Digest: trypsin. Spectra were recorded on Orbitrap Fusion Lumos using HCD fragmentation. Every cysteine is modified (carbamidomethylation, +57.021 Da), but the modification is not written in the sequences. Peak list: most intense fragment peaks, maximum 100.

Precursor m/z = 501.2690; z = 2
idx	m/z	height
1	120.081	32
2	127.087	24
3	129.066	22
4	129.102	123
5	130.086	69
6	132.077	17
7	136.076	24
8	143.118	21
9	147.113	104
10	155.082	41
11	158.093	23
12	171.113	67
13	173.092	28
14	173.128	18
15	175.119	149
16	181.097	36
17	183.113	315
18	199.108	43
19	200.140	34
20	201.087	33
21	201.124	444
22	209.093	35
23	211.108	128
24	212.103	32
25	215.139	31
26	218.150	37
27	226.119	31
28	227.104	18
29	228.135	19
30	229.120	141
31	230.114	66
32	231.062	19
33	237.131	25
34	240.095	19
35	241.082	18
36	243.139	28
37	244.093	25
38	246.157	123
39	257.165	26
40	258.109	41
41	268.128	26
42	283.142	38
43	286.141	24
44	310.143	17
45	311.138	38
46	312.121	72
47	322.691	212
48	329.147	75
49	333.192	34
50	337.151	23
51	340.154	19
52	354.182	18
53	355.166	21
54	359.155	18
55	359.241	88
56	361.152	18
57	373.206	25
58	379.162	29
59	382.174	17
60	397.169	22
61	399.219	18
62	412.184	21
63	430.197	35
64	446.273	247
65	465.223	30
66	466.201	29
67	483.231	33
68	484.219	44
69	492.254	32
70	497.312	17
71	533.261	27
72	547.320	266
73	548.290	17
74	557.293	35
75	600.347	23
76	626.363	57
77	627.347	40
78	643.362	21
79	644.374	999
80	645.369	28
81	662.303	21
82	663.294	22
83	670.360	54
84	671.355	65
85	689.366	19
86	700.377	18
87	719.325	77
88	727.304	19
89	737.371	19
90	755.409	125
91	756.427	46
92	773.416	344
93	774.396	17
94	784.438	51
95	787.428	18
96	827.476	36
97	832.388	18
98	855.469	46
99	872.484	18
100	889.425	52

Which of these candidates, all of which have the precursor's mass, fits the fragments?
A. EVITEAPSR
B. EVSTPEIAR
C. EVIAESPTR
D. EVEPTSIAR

Select D (EVEPTSIAR). The b and y ions that match come to 4 for A, 6 for B, 4 for C and 10 for D.

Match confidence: confident, 99%
Interpreted peaks: 158.093: y1-NH3, 171.113: PT-CO internal, 175.119: y1, 181.097: PT-H2O internal, 199.108: PT internal, 201.124: a2, 209.093: EP-H2O internal, 211.108: b2-H2O, 227.104: EP internal, 229.120: b2, 246.157: y2, 268.128: PTS-H2O internal, 286.141: PTS internal, 322.691: y6 2+, 340.154: b3-H2O, 359.241: y3, 373.206: TSIA internal, 446.273: y4, 547.320: y5, 626.363: y6-H2O, 627.347: y6-NH3, 644.374: y6, 755.409: y7-H2O, 773.416: y7, 872.484: y8